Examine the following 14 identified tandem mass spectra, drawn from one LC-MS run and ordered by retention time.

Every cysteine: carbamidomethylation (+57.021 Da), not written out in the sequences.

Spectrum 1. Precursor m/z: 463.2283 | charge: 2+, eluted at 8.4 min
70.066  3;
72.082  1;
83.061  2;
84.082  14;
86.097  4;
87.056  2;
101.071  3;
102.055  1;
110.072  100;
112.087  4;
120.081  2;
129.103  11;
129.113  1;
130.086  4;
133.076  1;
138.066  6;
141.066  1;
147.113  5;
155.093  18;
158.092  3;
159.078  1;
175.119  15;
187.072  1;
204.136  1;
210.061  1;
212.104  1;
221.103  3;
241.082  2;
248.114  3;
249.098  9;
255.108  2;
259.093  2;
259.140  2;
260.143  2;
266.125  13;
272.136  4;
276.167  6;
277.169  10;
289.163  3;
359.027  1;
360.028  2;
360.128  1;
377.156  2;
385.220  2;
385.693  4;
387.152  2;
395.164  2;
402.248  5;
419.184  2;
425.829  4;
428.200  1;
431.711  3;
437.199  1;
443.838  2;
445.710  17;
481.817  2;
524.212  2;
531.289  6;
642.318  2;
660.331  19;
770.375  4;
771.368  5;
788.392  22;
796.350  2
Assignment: HQEEINR 99%
Modified residues: none
Formula: C37H60N14O14
Calculated mass: 924.4413 Da
Matched intensity: 64%
Bonds covered: 6 of 6
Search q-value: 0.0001
Protein: Myosin-4 (unc-54, P02566)
Precursor neutral mass: 924.442 Da
Peak assignments: 86.097: Imm-L/I, 87.056: Imm-N, 101.071: Imm-Q, 102.055: Imm-E, 110.072: Imm-H, 112.087: Imm-R-NH3, 129.113: Imm-R, 158.092: y1-NH3, 175.119: y1, 241.082: internal EE-H2O, 248.114: b2-H2O, 249.098: b2-NH3, 259.093: internal EE, 266.125: b2, 272.136: y2-NH3, 289.163: y2, 377.156: b3-H2O, 385.220: y3-NH3, 385.693: y6-H2O 2+, 387.152: internal QEE, 395.164: b3, 402.248: y3, 524.212: b4, 531.289: y4, 642.318: y5-H2O, 660.331: y5, 770.375: y6-H2O, 771.368: y6-NH3, 788.392: y6

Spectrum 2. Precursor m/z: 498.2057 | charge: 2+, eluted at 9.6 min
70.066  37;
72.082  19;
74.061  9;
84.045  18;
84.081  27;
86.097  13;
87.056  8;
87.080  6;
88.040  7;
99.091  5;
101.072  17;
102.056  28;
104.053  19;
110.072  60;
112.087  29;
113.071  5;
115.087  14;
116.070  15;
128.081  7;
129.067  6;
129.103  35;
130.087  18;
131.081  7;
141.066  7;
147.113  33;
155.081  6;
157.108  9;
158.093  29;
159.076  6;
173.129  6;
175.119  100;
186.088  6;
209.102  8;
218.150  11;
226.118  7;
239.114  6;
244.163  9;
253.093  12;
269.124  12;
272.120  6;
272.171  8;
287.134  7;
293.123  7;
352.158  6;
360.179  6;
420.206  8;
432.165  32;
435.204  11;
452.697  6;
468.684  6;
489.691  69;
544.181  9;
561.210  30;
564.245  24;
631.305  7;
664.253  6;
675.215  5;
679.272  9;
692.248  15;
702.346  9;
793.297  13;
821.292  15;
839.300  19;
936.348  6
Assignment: RCDEMER 99%
Modified residues: only the fixed ones
Formula: C36H62N14O15S2
Calculated mass: 994.3960 Da
Matched intensity: 49%
Bonds covered: 6 of 6
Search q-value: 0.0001
Precursor neutral mass: 994.397 Da
Peak assignments: 84.045: Imm-E-H2O, 88.040: Imm-D, 102.056: Imm-E, 104.053: Imm-M, 112.087: Imm-R-NH3, 157.108: y1-H2O, 158.093: y1-NH3, 175.119: y1, 287.134: y2-NH3, 432.165: b3, 435.204: y3, 489.691: precursor-NH3 2+, 544.181: b4-NH3, 561.210: b4, 564.245: y4, 664.253: a5, 679.272: y5, 692.248: b5, 793.297: a6, 821.292: b6, 839.300: y6

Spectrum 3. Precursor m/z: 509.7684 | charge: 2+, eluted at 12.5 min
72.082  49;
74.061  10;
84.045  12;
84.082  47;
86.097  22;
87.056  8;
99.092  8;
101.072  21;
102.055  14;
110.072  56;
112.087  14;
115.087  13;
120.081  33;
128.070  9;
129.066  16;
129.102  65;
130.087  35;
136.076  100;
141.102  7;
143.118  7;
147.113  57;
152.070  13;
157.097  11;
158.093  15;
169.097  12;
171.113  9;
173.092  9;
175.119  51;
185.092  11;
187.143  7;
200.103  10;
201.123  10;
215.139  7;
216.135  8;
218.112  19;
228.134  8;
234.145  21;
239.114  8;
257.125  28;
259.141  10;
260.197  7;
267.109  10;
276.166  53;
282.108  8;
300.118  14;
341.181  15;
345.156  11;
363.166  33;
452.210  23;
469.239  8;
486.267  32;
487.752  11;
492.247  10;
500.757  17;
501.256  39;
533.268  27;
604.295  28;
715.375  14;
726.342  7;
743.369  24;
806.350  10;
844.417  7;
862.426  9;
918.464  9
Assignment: RTLDQETR 95%
Modified residues: none
Formula: C40H71N15O16
Calculated mass: 1017.5203 Da
Matched intensity: 30%
Bonds covered: 4 of 7
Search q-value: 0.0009
Protein: MYOsin heavy chain structural genes (myo-5, Q21000)
Precursor neutral mass: 1017.522 Da
Peak assignments: 74.061: Imm-T, 84.045: Imm-E-H2O, 86.097: Imm-L/I, 101.072: Imm-Q, 102.055: Imm-E, 112.087: Imm-R-NH3, 158.093: y1-NH3, 175.119: y1, 259.141: y2-NH3, 276.166: y2, 469.239: b4-NH3, 486.267: b4, 501.256: precursor-NH3 2+, 533.268: y4, 715.375: a6, 726.342: b6-NH3, 743.369: b6, 844.417: b7, 862.426: y7

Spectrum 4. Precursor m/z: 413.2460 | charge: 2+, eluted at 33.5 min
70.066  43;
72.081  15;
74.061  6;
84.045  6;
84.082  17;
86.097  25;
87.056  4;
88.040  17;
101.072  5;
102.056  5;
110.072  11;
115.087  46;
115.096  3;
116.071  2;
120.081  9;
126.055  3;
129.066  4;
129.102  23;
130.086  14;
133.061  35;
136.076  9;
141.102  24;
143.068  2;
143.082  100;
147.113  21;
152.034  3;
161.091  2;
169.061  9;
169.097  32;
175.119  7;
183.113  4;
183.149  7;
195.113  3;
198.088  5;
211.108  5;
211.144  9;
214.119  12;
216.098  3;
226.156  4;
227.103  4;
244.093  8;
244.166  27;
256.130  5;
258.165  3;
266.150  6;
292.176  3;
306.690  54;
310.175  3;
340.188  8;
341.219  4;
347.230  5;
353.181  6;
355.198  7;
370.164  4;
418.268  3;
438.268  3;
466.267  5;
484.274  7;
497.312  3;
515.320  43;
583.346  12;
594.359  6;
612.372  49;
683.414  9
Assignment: AAAPPASLK 99%
Modified residues: none
Formula: C37H64N10O11
Calculated mass: 824.4756 Da
Matched intensity: 66%
Bonds covered: 6 of 8
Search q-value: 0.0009
Protein: Calponin-like protein OV9M (clik-1, Q23050)
Precursor neutral mass: 824.477 Da
Peak assignments: 70.066: Imm-P, 84.082: Imm-K-NH3, 86.097: Imm-L/I, 115.087: a2, 129.102: y1-H2O, 130.086: y1-NH3, 141.102: internal AP-CO, 143.082: b2, 147.113: y1, 169.097: internal AP, 195.113: internal PP, 214.119: b3, 256.130: internal PAS, 258.165: y5 2+, 266.150: internal APP, 306.690: y6 2+, 347.230: y3, 353.181: internal PPAS, 418.268: y4, 466.267: internal PPASL, 497.312: y5-H2O, 515.320: y5, 594.359: y6-H2O, 612.372: y6, 683.414: y7

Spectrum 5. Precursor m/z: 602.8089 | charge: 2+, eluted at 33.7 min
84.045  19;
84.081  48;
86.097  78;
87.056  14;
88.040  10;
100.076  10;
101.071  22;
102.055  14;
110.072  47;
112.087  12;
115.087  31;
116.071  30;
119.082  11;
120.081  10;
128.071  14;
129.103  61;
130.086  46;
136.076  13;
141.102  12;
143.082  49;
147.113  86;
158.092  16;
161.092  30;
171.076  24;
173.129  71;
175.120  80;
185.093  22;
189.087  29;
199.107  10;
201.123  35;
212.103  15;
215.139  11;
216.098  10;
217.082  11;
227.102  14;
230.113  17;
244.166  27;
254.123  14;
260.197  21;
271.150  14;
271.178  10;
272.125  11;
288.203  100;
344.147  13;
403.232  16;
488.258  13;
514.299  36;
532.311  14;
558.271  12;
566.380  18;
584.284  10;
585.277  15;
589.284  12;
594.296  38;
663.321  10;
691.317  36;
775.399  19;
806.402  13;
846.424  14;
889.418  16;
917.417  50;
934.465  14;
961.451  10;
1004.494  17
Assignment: NRQYEPEIR 98%
Modified residues: none
Formula: C51H81N17O17
Calculated mass: 1203.5996 Da
Matched intensity: 38%
Bonds covered: 5 of 8
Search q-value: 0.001
Precursor neutral mass: 1203.603 Da
Peak assignments: 84.045: Imm-E-H2O, 86.097: Imm-L/I, 87.056: a1, 101.071: Imm-Q, 102.055: Imm-E, 112.087: Imm-R-NH3, 136.076: Imm-Y, 158.092: y1-NH3, 175.120: y1, 254.123: b2-NH3, 271.150: b2, 271.178: y2-NH3, 288.203: y2, 514.299: y4, 594.296: precursor-NH3 2+, 663.321: a5, 691.317: b5, 806.402: y6, 889.418: a7, 917.417: b7, 934.465: y7

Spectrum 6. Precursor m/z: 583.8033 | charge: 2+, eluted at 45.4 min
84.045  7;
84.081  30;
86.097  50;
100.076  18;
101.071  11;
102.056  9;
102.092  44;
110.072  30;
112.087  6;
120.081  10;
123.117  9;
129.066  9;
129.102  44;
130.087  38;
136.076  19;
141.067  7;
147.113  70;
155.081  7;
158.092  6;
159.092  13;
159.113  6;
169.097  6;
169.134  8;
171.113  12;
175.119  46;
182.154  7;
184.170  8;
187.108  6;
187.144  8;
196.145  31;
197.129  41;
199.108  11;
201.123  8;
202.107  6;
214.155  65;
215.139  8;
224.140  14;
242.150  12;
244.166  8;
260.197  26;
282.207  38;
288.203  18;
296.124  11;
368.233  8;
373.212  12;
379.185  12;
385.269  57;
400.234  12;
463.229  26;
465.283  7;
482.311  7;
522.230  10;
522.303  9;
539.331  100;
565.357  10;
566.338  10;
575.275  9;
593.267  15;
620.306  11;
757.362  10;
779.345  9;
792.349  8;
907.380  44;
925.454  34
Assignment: QLPAHTDAWK 90%
Modified residues: none
Formula: C53H79N15O15
Calculated mass: 1165.5880 Da
Matched intensity: 40%
Bonds covered: 4 of 9
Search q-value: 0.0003
Protein: Complex I-B12 (CELE_Y38E10A.24, Q9NAI7)
Precursor neutral mass: 1165.592 Da
Peak assignments: 84.045: Imm-Q-NH3, 84.081: Imm-K-NH3, 86.097: Imm-L/I, 101.071: a1, 110.072: Imm-H, 129.102: y1-H2O, 130.087: y1-NH3, 147.113: y1, 159.092: Imm-W, 214.155: a2, 224.140: b2-H2O, 242.150: b2, 379.185: y6 2+, 463.229: y8 2+, 522.230: internal PAHTD, 593.267: internal PAHTDA, 620.306: y5, 757.362: y6, 925.454: y8

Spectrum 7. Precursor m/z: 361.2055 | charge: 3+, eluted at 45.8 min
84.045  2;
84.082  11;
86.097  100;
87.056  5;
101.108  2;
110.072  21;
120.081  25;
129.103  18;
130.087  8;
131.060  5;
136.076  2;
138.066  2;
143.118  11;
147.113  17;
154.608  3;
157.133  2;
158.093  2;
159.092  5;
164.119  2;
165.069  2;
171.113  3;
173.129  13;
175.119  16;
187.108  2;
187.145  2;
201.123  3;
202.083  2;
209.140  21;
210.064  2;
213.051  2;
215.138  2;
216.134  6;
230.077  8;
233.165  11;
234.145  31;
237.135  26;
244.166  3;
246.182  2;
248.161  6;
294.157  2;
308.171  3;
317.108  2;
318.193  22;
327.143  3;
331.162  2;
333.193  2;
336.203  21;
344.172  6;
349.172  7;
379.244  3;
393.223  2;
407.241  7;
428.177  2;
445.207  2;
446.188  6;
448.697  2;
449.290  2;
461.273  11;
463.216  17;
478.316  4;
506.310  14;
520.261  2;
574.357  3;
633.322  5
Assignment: HVVLGINDSK 99%
Modified residues: none
Formula: C47H80N14O15
Calculated mass: 1080.5928 Da
Matched intensity: 71%
Bonds covered: 8 of 9
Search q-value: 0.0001
Protein: Nucleolar protein 56 (nol-56, Q21276)
Precursor neutral mass: 1080.595 Da
Peak assignments: 84.082: Imm-K-NH3, 86.097: Imm-L/I, 87.056: Imm-N, 101.108: Imm-K, 110.072: Imm-H, 129.103: y1-H2O, 130.087: y1-NH3, 143.118: internal LG-CO, 147.113: y1, 171.113: internal LG, 202.083: internal ND-CO, 209.140: a2, 216.134: y2-H2O, 230.077: internal ND, 234.145: y2, 237.135: b2, 317.108: internal NDS, 318.193: b3-H2O, 331.162: y3-H2O, 336.203: b3, 349.172: y3, 445.207: y4-H2O, 446.188: y4-NH3, 449.290: b4, 463.216: y4, 478.316: a5, 506.310: b5, 633.322: y6

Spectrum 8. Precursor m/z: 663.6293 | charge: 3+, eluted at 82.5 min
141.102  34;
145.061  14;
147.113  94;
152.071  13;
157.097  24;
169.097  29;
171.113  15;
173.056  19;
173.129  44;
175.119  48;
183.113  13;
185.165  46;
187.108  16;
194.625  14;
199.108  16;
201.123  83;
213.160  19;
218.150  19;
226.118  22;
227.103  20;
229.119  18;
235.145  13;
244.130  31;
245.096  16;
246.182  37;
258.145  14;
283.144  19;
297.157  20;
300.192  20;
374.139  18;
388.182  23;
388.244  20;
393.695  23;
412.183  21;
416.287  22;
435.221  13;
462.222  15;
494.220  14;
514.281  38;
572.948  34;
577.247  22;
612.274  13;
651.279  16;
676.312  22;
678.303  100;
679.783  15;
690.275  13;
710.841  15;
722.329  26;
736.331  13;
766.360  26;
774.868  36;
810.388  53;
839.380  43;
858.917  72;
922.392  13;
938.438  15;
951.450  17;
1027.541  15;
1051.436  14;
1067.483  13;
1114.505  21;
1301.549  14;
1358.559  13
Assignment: RFMQDPM[Oxidation]EVYVDDEAK 99%
Modified residues: oxidation on M7
Formula: C85H129N21O30S2
Calculated mass: 1987.8656 Da
Matched intensity: 30%
Bonds covered: 11 of 15
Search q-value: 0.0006
Protein: Spliceosome RNA helicase DDX39B homolog (hel-1, Q18212)
Precursor neutral mass: 1987.866 Da
Peak assignments: 147.113: y1, 201.123: y2-NH3, 218.150: y2, 374.139: internal PM[Oxidation]E, 388.182: b6 2+, 435.221: b3, 462.222: y4, 577.247: y5, 676.312: y6, 678.303: b5, 839.380: y7, 922.392: b7, 1051.436: b8, 1067.483: y9

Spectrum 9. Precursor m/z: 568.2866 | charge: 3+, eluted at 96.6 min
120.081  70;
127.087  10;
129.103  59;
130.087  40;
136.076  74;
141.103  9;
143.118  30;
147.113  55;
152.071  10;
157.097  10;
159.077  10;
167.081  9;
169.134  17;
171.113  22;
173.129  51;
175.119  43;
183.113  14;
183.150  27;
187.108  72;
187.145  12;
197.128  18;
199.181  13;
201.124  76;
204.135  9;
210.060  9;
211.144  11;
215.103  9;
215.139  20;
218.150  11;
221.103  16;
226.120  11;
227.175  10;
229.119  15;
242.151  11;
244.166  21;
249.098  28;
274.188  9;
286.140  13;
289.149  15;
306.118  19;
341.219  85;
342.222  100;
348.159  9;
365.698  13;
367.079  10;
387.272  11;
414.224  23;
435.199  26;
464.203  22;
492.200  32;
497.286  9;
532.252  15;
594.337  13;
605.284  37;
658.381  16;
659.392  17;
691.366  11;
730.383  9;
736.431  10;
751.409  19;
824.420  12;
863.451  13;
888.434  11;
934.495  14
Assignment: DVDVHSGLEGGSYLVR 90%
Modified residues: none
Formula: C73H115N21O26
Calculated mass: 1701.8322 Da
Matched intensity: 16%
Bonds covered: 5 of 15
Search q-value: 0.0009
Protein: RING-type domain-containing protein (C18B12.4, Q9XX98)
Precursor neutral mass: 1701.838 Da
Peak assignments: 136.076: Imm-Y, 175.119: y1, 187.108: a2, 215.103: b2, 274.188: y2, 387.272: y3, 751.409: y7

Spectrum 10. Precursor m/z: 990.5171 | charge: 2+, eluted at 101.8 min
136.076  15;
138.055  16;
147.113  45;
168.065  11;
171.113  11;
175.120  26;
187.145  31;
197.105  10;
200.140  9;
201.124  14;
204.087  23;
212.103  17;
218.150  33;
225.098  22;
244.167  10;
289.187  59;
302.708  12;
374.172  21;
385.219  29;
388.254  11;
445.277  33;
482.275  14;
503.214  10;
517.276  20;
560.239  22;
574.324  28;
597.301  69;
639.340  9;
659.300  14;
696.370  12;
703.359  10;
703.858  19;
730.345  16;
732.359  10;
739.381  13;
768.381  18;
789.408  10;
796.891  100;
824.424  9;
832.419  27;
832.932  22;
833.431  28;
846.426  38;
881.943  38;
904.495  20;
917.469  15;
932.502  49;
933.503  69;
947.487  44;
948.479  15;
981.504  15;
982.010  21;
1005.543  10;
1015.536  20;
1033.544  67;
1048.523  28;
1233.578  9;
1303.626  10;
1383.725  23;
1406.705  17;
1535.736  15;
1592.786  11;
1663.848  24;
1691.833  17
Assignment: DLRPDVHVTPFEEGVAAK 99%
Modified residues: none
Formula: C88H138N24O28
Calculated mass: 1979.0112 Da
Matched intensity: 76%
Bonds covered: 14 of 17
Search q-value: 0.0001
Protein: A-to-I RNA editing regulator adr-1 (adr-1, Q9U3D6)
Precursor neutral mass: 1979.020 Da
Peak assignments: 147.113: y1, 171.113: internal VA, 200.140: y2-H2O, 201.124: a2, 218.150: y2, 289.187: y3, 374.172: internal PFE, 385.219: b3, 388.254: y4, 445.277: y5, 482.275: b4, 503.214: internal PFEE, 517.276: b9 2+, 560.239: internal PFEEG, 574.324: y6, 597.301: b5, 639.340: b11 2+, 659.300: internal PFEEGV, 696.370: b6, 703.359: y7, 703.858: b12 2+, 768.381: b13 2+, 789.408: y15-H2O 2+, 796.891: b14 2+, 832.419: y8-H2O, 833.431: b7, 846.426: b15 2+, 881.943: b16 2+, 904.495: a8, 917.469: b17 2+, 932.502: b8, 947.487: y9, 981.504: precursor-H2O 2+, 982.010: precursor-NH3 2+, 1005.543: a9, 1015.536: b9-H2O, 1033.544: b9, 1048.523: y10, 1383.725: y13, 1406.705: b12, 1535.736: b13, 1592.786: b14, 1663.848: a15, 1691.833: b15

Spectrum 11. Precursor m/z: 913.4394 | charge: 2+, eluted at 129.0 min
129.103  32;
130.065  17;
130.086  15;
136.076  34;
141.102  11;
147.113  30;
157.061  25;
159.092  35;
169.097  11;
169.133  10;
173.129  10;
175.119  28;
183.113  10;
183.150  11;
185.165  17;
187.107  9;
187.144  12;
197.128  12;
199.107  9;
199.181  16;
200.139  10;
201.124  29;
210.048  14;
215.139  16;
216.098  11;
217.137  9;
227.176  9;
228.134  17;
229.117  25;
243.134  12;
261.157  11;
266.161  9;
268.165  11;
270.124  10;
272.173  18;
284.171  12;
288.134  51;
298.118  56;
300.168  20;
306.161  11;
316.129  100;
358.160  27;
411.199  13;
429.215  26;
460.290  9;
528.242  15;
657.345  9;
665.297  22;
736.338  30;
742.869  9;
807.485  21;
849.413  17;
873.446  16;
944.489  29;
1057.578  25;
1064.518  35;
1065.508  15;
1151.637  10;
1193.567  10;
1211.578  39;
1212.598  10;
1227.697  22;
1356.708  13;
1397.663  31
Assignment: EWIWFSQIAHDEHK 99%
Modified residues: none
Formula: C86H116N22O23
Calculated mass: 1824.8584 Da
Matched intensity: 46%
Bonds covered: 10 of 13
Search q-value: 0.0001
Protein: NADH dehydrogenase [ubiquinone] 1 beta subcomplex subunit 11, mitochondrial (ndub-11, O44509)
Precursor neutral mass: 1824.864 Da
Peak assignments: 129.103: y1-H2O, 130.086: y1-NH3, 147.113: y1, 159.092: Imm-W, 216.098: internal SQ, 266.161: y2-H2O, 284.171: y2, 288.134: a2, 298.118: b2-H2O, 316.129: b2, 411.199: b3-H2O, 429.215: b3, 528.242: y4, 665.297: y5, 736.338: y6, 849.413: y7, 1064.518: y9, 1193.567: y10-H2O, 1211.578: y10, 1397.663: y11

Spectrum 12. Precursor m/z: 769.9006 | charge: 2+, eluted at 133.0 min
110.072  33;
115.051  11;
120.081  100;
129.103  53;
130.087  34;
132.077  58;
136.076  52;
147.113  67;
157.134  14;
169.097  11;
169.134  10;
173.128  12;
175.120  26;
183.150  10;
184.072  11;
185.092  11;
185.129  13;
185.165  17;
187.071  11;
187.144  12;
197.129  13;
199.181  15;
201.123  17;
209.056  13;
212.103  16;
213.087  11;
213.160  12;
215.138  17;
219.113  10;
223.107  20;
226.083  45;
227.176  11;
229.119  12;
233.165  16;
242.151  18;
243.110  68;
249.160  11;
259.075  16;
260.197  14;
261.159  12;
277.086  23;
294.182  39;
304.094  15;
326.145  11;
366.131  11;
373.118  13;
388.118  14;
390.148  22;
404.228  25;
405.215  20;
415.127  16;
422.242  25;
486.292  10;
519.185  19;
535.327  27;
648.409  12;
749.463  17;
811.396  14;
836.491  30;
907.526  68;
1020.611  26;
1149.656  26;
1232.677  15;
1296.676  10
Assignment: NQM[Oxidation]EIASTLLQFK 99%
Modified residues: oxidation on M3
Formula: C67H111N17O22S
Calculated mass: 1537.7810 Da
Matched intensity: 63%
Bonds covered: 11 of 12
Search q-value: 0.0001
Protein: AO13 ankyrin (unc-44, Q17343)
Precursor neutral mass: 1537.787 Da
Peak assignments: 120.081: Imm-F, 129.103: y1-H2O, 130.087: y1-NH3, 147.113: y1, 157.134: internal IA-CO, 185.129: internal IA, 187.144: internal TL-CO, 197.129: internal TL-H2O, 199.181: internal LL-CO, 215.138: internal TL, 226.083: b2-NH3, 227.176: internal LL, 242.151: internal LQ, 243.110: b2, 259.075: internal M[Oxidation]E-H2O, 277.086: internal M[Oxidation]E, 294.182: y2, 326.145: b3-CH4SO, 373.118: b3-NH3, 390.148: b3, 404.228: y3-H2O, 405.215: y3-NH3, 422.242: y3, 519.185: b4, 535.327: y4, 648.409: y5, 749.463: y6, 836.491: y7, 907.526: y8, 1020.611: y9, 1149.656: y10, 1296.676: y11

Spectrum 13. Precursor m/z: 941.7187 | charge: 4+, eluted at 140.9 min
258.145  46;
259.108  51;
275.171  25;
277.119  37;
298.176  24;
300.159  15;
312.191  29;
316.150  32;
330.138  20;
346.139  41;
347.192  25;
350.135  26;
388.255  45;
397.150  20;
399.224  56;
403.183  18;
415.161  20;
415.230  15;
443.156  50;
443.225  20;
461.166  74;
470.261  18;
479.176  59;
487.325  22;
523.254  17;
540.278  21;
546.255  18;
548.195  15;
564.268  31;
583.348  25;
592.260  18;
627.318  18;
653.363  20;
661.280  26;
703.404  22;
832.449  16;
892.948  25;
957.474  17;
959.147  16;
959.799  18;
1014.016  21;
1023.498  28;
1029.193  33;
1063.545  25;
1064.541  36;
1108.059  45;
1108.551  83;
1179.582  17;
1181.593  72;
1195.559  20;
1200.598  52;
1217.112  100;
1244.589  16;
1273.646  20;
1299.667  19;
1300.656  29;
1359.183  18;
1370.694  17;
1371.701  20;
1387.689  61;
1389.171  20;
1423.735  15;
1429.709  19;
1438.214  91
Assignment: EFSDISPITGGNIAFSTLEGRPSAHAFEESEVLQK 99%
Modified residues: none
Formula: C166H255N43O57
Calculated mass: 3762.8377 Da
Matched intensity: 71%
Bonds covered: 22 of 34
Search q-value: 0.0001
Protein: Laminin-like protein lam-2 (lam-2, Q18823)
Precursor neutral mass: 3762.846 Da
Peak assignments: 258.145: y2-NH3, 259.108: b2-H2O, 275.171: y2, 277.119: b2, 298.176: internal ISP, 312.191: internal PIT, 316.150: internal SDI, 346.139: b3-H2O, 350.135: internal FSD, 388.255: y3, 399.224: internal SPIT, 403.183: internal SDIS, 461.166: b4-H2O, 470.261: internal EVLQ, 479.176: b4, 487.325: y4, 540.278: internal PITGGN, 564.268: a5, 592.260: b5, 661.280: b6-H2O, 703.404: y6, 832.449: y7, 892.948: y16 2+, 957.474: y17 2+, 959.147: y27 3+, 1014.016: y18 2+, 1029.193: y29 3+, 1064.541: y19 2+, 1108.059: y20 2+, 1108.551: y9, 1179.582: y10, 1181.593: y21 2+, 1217.112: y22 2+, 1273.646: y23 2+, 1359.183: y25 2+, 1387.689: y12, 1429.709: y27-NH3 2+, 1438.214: y27 2+

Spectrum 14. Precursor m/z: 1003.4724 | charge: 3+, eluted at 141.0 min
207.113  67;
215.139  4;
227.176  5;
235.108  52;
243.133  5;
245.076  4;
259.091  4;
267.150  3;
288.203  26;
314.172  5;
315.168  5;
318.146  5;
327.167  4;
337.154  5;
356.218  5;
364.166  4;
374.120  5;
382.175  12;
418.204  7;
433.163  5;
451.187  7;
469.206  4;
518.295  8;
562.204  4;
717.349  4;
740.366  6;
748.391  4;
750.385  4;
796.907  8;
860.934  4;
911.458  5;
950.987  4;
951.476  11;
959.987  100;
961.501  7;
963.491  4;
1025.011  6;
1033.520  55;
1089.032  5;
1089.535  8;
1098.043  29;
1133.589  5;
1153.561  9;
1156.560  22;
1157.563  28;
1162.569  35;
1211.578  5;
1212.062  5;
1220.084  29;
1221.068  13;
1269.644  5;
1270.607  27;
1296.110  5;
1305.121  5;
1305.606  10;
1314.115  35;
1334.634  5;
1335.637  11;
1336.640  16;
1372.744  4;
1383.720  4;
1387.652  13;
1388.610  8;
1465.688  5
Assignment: SFFSTDEEFPTQLQNFEGRTETEIR 99%
Modified residues: none
Formula: C132H194N34O47
Calculated mass: 3007.3836 Da
Matched intensity: 77%
Bonds covered: 16 of 24
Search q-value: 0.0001
Protein: C-type lectin domain-containing protein (clec-146, O18202)
Precursor neutral mass: 3007.395 Da
Peak assignments: 207.113: a2, 215.139: internal EI-CO, 235.108: b2, 243.133: internal EI, 245.076: internal DE, 259.091: internal EE, 288.203: y2, 315.168: y5-H2O 2+, 327.167: internal PTQ, 364.166: b3-H2O, 374.120: internal DEE, 382.175: b3, 451.187: internal FSTD, 469.206: b4, 518.295: y4, 740.366: y12 2+, 748.391: y6, 796.907: y13 2+, 860.934: y14 2+, 911.458: y15 2+, 950.987: y16-H2O 2+, 951.476: y16-NH3 2+, 959.987: y16 2+, 961.501: y8, 1025.011: y17-NH3 2+, 1033.520: y17 2+, 1089.032: y18-H2O 2+, 1089.535: y18-NH3 2+, 1098.043: y18 2+, 1153.561: y19-H2O 2+, 1162.569: y19 2+, 1211.578: y20-NH3 2+, 1220.084: y20 2+, 1270.607: y21 2+, 1305.121: y22-H2O 2+, 1305.606: y22-NH3 2+, 1314.115: y22 2+, 1334.634: y11-NH3, 1387.652: y23 2+

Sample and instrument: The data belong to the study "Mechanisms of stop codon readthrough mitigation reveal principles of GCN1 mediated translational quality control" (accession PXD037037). The study's record names Caenorhabditis elegans and Homo sapiens. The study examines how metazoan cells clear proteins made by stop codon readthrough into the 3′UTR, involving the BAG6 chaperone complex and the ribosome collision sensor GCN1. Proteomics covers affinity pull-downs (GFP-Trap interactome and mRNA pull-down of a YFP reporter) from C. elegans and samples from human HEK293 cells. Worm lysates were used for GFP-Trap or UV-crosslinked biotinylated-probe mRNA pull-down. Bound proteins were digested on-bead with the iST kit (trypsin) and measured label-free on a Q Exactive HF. The proteins underwent trypsin digestion. Instrument: Q Exactive HF, HCD.